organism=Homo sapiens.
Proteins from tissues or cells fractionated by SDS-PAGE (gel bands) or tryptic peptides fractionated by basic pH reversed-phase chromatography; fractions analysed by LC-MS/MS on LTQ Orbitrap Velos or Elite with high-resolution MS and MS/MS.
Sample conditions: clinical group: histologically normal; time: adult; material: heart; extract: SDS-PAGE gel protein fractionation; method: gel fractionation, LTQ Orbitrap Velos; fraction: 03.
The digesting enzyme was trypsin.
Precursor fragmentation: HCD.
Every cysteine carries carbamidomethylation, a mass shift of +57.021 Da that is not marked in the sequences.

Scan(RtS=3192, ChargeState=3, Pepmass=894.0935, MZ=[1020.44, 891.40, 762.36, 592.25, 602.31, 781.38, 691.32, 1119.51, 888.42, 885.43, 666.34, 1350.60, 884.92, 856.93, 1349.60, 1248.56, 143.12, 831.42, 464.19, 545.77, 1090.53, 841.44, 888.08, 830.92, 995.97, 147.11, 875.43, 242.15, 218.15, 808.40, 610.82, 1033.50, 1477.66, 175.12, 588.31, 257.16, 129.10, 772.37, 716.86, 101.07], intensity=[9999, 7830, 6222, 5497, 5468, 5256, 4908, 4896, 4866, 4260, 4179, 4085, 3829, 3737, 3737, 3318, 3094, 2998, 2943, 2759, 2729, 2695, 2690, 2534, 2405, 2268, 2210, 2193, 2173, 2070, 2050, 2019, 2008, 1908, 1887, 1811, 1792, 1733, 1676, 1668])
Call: (+43.01)-KKMESDLTQLQSEVEEAVQECR, probable, 90%
PTMs: carbamylation on the N-terminus
Elemental formula: C108H182N32O43S2
Monoisotopic mass: 2679.2480 Da
Precursor mass error: +4.0 ppm
Protein: Myosin-6 (MYH6, P13533)
Position in protein: 1730-1751
Ion assignments: 175.12 y1, 464.19 y3, 592.25 y4, 691.32 y5, 891.40 y7, 1020.44 y8, 1119.51 y9, 1248.56 y10, 762.36 b6, 875.43 b7, 716.86 b12++, 781.38 b13++, 830.92 b14++, 772.37 b13-H2O++, 888.08 parent-H2O+++, 888.42 parent-NH3+++, 242.15 internal QL, 101.07 imm(Q), 831.42 b14++ isotope